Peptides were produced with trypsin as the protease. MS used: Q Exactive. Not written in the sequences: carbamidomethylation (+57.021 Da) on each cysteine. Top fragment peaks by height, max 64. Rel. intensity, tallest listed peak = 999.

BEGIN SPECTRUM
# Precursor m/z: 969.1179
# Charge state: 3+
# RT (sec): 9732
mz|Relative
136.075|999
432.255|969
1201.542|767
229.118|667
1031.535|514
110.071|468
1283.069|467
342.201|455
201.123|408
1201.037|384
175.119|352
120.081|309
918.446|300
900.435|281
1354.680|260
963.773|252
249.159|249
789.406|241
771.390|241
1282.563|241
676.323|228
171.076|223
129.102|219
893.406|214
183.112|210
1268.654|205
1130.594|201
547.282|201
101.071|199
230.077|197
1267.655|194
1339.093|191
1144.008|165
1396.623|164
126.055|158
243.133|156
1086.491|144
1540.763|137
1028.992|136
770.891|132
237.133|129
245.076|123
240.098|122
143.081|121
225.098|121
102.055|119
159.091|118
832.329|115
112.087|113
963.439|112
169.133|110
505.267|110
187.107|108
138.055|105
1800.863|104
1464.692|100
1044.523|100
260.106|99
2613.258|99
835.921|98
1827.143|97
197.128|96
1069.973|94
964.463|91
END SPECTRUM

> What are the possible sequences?
IDLYNDDEQMQWSHVIELEDGLSR - 0.99

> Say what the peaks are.
imm. Q 101.071, imm. E 102.055, imm. H 110.071, imm. R-NH3 112.087, imm. Y 136.075, imm. W 159.091, y1 175.119, a2 201.123, int(SH) 225.098, b2 229.118, int(ND) 230.077, int(HV) 237.133, int(IE) 243.133, int(DE) 245.076, int(QM) 260.106, b3 342.201, y4 432.255, b4 505.267, y5 547.282, y6 676.323, y13^2 770.891, y7-H2O 771.390, y7 789.406, b7-NH3 832.329, y15^2 900.435, y8 918.446, precursor-NH3^3 963.439, precursor-NH3^3 M+1 963.773, y16^2 964.463, y17^2 1028.992, y9 1031.535, y18^2 1086.491, y10 1130.594, y19^2 1144.008, y20^2 1201.037, y20^2 M+1 1201.542, y11 1267.655, y11 M+1 1268.654, y21^2 1282.563, y21^2 M+1 1283.069, y22^2 1339.093, y12 1354.680, y23^2 1396.623, y13 1540.763

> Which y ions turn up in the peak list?
y1, y4, y5, y6, y7, y8, y9, y10, y11, y12, y13, y15, y16, y17, y18, y19, y20, y21, y22 and y23.

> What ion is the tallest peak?
The identity of the m/z 136.075 peak is imm. Y: the immonium ion of tyrosine.

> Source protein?
BMA-NPP-9, isoform f (Bma-npp-9, A0A1I9G0Y7), residues 1138 to 1161 (not unique: other genes encoding it, 1).

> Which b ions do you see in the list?
b2, b3 and b4.